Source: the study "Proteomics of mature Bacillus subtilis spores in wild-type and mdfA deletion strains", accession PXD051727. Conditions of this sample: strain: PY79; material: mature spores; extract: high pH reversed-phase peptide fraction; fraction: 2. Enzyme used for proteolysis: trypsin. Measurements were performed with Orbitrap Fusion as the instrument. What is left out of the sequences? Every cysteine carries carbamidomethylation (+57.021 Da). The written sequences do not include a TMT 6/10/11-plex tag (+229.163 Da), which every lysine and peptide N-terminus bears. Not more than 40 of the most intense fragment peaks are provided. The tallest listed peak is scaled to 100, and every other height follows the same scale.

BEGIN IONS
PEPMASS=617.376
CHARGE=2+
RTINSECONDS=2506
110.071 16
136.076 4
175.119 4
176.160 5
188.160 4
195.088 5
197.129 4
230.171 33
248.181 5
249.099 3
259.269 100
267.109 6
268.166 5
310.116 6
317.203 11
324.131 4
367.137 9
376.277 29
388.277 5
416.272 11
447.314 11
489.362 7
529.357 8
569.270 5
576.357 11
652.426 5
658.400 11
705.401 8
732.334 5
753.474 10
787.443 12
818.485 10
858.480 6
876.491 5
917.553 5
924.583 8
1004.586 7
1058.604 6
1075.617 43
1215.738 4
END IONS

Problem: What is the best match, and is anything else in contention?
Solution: SVLEEAK [99%]

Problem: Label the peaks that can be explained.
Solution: intact tag at 230.171 | b1 at 317.203 | y1 at 376.277 | a2 at 388.277 | b2 at 416.272 | y2 at 447.314 | b3 at 529.357 | y3 at 576.357 | b4 at 658.400 | y4 at 705.401 | b5 at 787.443 | y5 at 818.485 | b6 at 858.480 | y6 at 917.553

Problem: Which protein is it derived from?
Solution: Alkaline phosphatase 4 (phoA, P19406), residues 137 to 143.